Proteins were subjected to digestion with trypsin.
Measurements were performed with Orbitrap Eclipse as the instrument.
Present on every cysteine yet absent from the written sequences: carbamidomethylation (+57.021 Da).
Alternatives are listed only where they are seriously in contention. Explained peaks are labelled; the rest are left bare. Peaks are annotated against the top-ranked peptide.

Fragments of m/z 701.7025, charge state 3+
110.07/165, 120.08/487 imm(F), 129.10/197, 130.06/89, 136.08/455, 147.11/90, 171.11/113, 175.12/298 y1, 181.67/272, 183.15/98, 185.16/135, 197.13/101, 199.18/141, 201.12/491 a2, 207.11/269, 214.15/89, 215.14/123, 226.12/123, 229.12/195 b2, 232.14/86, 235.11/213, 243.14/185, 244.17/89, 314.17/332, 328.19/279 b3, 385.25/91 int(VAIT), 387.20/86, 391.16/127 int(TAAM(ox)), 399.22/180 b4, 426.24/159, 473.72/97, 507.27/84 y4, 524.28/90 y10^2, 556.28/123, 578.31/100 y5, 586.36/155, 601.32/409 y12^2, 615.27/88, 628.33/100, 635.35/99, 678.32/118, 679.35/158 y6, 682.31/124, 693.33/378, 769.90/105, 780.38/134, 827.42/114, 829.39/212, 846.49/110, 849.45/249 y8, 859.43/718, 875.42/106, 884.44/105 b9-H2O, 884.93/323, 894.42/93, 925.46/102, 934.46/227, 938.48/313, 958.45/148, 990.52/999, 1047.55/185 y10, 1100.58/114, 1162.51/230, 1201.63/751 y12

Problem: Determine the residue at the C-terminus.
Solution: Residue: arginine (R).

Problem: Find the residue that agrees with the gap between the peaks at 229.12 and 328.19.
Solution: With a residue mass of 99.07, valine (V) matches the gap of 99.07.

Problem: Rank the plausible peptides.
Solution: DIVAITAAM(ox)PGPTGLTAFGQR
Conf.: very high

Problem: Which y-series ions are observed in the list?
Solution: y1, y4, y5, y6, y8, y10 and y12.